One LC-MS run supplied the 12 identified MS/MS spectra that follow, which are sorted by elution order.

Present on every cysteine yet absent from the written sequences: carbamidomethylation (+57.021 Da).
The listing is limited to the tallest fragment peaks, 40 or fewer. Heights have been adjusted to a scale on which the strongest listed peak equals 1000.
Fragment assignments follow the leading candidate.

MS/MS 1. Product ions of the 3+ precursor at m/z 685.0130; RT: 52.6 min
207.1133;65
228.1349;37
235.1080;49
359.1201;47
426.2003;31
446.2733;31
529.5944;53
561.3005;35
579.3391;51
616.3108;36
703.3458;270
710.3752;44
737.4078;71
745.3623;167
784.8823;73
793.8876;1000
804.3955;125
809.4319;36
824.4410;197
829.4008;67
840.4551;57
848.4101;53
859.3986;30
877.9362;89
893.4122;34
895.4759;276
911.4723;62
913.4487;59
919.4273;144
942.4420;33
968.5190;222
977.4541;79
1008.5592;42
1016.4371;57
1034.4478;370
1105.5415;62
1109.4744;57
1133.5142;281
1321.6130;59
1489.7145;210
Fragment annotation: {"y4": 446.2733, "y5": 561.3005, "y8": 848.4101, "y9": 977.4541, "y10": 1105.5415, "y12": 1321.6130, "y14": 1489.7145, "y14^2+": 745.3623, "y15^2+": 793.8876, "y16^2+": 829.4008, "y17^2+": 877.9362, "y18^2+": 913.4487, "b2": 228.1349, "y15-H2O^2+": 784.8823}
Candidate: NLAPAPPASEKEATDDAVTR, very high

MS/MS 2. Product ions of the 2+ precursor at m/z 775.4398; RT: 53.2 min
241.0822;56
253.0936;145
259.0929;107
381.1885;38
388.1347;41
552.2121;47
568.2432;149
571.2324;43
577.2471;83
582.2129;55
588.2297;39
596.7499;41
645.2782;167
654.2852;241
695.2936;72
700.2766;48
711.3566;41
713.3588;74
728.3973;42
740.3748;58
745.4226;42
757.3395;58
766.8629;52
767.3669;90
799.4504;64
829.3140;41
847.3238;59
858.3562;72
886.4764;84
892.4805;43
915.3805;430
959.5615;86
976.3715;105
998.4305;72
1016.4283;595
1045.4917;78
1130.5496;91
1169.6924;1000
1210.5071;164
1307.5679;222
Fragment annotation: {"y7": 745.4226, "y9": 959.5615, "y11": 1169.6924, "b2": 253.0936, "b3": 381.1885, "y7-NH3": 728.3973}
Candidate: DHKPITLQQGATLK, high

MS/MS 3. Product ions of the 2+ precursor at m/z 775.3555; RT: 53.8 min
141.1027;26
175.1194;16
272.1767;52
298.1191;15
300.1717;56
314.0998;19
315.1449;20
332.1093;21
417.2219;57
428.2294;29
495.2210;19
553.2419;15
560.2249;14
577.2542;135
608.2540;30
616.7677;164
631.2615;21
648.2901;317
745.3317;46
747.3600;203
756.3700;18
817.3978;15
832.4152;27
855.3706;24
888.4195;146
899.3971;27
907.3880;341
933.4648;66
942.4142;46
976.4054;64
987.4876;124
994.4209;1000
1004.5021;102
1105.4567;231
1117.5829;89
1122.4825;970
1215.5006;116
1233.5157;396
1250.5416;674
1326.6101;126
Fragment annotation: {"y1": 175.1194, "y4": 417.2219, "y5": 577.2542, "y6": 648.2901, "y7": 747.3600, "y8": 907.3880, "y9": 994.4209, "y10": 1122.4825, "y11": 1250.5416, "b2": 300.1717, "b3": 428.2294, "y5-NH3": 560.2249, "y6-NH3": 631.2615, "y9-H2O": 976.4054, "y10-NH3": 1105.4567, "y11-NH3": 1233.5157, "y11-H2O^2+": 616.7677, "a2": 272.1767, "WQ internal": 315.1449}
Candidate: LWQQSCVACGANR, very high

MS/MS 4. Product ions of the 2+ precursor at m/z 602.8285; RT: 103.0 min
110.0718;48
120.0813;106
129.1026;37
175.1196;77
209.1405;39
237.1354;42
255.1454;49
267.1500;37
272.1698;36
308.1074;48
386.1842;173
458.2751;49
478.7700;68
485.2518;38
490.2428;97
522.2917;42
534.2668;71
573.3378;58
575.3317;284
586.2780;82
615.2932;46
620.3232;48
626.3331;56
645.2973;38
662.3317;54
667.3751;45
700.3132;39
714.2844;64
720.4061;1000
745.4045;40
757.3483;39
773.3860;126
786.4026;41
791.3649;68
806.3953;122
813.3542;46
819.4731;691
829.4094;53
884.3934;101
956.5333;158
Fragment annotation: {"y1": 175.1196, "y2": 272.1698, "y5": 573.3378, "y6": 720.4061, "y7": 819.4731, "y8": 956.5333, "y8^2+": 478.7700, "b3": 386.1842, "b4": 485.2518, "y2-NH3": 255.1454, "HV-CO internal": 209.1405, "HV internal": 237.1354, "imm H": 110.0718, "imm F": 120.0813}
Candidate: TFHVFTSIPR, very high

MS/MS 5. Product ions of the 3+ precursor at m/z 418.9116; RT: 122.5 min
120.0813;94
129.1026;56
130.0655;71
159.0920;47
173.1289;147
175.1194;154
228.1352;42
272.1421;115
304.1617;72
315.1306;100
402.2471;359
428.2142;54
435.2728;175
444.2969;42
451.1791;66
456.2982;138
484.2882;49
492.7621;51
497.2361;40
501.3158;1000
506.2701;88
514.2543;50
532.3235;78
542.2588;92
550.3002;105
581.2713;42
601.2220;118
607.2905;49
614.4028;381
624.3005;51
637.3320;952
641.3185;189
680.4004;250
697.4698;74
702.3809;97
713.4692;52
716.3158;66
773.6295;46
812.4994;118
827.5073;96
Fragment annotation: {"y1": 175.1194, "y3": 402.2471, "y4": 501.3158, "y5": 614.4028, "y6": 713.4692, "y7": 827.5073, "b3": 315.1306, "b4": 428.2142, "b5": 542.2588, "y4-NH3": 484.2882, "b6-NH3": 624.3005, "LN internal": 228.1352}
Candidate: ADQLNVLVLNR, very high

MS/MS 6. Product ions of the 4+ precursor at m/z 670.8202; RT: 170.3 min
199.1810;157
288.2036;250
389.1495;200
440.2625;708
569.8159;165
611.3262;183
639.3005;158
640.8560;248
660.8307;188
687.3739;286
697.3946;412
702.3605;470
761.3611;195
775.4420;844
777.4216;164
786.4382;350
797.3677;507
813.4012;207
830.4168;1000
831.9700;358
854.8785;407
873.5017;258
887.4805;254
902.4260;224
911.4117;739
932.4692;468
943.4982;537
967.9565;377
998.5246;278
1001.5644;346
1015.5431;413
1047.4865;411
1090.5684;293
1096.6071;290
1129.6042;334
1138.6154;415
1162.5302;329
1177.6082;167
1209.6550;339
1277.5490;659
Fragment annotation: {"y2": 288.2036, "y5": 611.3262, "y8": 932.4692, "y9": 1047.4865, "y10": 1162.5302, "y11": 1277.5490, "y14^2+": 797.3677, "y15^2+": 854.8785, "y16^2+": 911.4117, "y17^2+": 967.9565, "b12^2+": 702.3605, "y7-H2O": 813.4012, "y16-H2O^2+": 902.4260, "a2": 199.1810, "MEQ internal": 389.1495}
Candidate: LIMEQMIIDTSKDDDTGYAHDIR, high

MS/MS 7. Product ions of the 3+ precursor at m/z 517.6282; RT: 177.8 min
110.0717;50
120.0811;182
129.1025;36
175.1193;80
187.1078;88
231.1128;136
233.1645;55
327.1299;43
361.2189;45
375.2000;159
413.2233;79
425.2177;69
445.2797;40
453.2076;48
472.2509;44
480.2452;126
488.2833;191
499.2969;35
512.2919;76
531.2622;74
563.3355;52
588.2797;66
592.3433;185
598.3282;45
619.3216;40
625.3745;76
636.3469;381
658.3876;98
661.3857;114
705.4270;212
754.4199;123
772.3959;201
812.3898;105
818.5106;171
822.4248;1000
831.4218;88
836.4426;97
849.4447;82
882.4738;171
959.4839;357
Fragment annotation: {"y1": 175.1193, "y3": 413.2233, "y4": 512.2919, "y5": 625.3745, "y6": 754.4199, "y7": 882.4738, "imm H": 110.0717}
Candidate: LSVQQLQEIVTHR, high

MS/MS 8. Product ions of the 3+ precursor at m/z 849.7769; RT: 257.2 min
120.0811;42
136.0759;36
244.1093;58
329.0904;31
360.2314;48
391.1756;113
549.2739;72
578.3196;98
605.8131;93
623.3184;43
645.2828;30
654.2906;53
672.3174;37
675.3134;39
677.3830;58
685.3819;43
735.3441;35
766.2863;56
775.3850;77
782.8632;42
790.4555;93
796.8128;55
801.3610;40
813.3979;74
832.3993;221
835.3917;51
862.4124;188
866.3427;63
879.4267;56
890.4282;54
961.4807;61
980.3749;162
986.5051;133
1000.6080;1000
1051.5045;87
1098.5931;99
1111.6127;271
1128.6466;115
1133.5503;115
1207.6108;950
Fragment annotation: {"y6": 578.3196, "y7": 677.3830, "y8": 790.4555, "y10": 1000.6080, "y11": 1128.6466, "b7": 766.2863, "b9": 980.3749, "b3-NH3": 329.0904, "b8-CH4SO": 801.3610}
Candidate: QGCVSSM(ox)VDINVLQPLLVSSSAVK, high

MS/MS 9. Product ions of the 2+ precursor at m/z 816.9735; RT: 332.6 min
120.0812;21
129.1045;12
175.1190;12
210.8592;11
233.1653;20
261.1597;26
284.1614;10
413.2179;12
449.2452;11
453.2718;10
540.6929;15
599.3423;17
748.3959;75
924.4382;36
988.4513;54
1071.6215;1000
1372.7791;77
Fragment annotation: {"y1": 175.1190, "y6": 748.3959, "y9": 1071.6215, "y12": 1372.7791, "b2": 261.1597, "b4": 449.2452, "a2": 233.1653, "imm F": 120.0812}
Candidate: FLTSLPLLPFELSR, high

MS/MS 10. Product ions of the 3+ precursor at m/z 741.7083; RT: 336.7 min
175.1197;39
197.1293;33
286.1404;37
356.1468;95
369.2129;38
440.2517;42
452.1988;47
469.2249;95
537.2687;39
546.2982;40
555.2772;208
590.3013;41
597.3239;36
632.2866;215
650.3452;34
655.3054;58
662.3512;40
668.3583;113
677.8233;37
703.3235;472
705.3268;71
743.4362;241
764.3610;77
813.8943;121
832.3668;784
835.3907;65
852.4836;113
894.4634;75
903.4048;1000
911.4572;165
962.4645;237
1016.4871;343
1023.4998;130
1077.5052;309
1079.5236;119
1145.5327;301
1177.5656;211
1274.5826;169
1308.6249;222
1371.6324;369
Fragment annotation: {"y1": 175.1197, "y3": 469.2249, "y4": 632.2866, "y5": 703.3235, "y6": 832.3668, "y7": 903.4048, "y8": 1016.4871, "y9": 1145.5327, "y10": 1274.5826, "y11": 1371.6324, "b4": 369.2129, "b5": 440.2517, "b9": 852.4836, "y17-H2O^2+": 962.4645, "PEE internal": 356.1468, "PSAIAD internal": 555.2772}
Candidate: LAPSAIADLPEEIAEAYYMR, very high

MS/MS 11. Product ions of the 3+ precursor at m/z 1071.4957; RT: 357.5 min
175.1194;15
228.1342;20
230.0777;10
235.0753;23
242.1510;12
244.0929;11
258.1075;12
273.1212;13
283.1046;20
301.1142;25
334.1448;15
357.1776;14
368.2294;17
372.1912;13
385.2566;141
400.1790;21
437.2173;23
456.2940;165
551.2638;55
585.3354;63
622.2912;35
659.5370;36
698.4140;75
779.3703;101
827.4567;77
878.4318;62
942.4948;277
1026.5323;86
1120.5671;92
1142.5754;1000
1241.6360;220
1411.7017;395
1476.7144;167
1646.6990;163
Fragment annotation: {"y1": 175.1194, "y3": 385.2566, "y4": 456.2940, "y5": 585.3354, "y6": 698.4140, "y7": 827.4567, "y8": 942.4948, "y10": 1142.5754, "y11": 1241.6360, "b3": 230.0777, "b4": 301.1142, "b5": 400.1790, "y3-NH3": 368.2294, "y13-CH4SO": 1411.7017, "y14-NH3^2+": 779.3703, "b4-H2O": 283.1046, "a4": 273.1212, "a5": 372.1912, "GAV internal": 228.1342, "SM(ox) internal": 235.0753, "VAA internal": 242.1510, "DGA internal": 244.0929, "AEG internal": 258.1075, "VSM(ox) internal": 334.1448, "AEGV internal": 357.1776}
Candidate: GDGAVGDEEFYAEGVAAVSM(ox)VAEDELEAPLR, high

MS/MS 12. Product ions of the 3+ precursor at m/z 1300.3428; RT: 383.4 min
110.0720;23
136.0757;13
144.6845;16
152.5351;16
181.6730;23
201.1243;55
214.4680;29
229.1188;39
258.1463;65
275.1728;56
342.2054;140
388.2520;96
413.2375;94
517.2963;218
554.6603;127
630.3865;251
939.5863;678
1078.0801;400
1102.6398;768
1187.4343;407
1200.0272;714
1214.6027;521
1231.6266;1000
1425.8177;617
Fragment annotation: {"y2": 275.1728, "y3": 388.2520, "y4": 517.2963, "y5": 630.3865, "y8": 939.5863, "y9": 1102.6398, "b2": 229.1188, "b3": 342.2054, "b4": 413.2375, "y2-NH3": 258.1463, "a2": 201.1243, "imm H": 110.0720, "imm Y": 136.0757}
Candidate: DIIACGFDPDKTFIFSDLSYIQHLYPVILEIQK, high

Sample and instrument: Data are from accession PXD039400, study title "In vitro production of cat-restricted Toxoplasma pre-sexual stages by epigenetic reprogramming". Organisms in this study: Homo sapiens and Toxoplasma gondii RH. The sample: strain: RH AP2XII-1 mAID / AP2XI-2 mAID; material: infected human foreskin fibroblast cells; genotype: AP2XII-1 and AP2XI-2 conditional double knockdown (auxin-inducible degron); treatment: indole-3-acetic acid (AP2 depletion); time: 48 h; medium: DMEM with 10% fetal bovine serum. Proteolysis was carried out with trypsin. Which instrument? Q Exactive HF.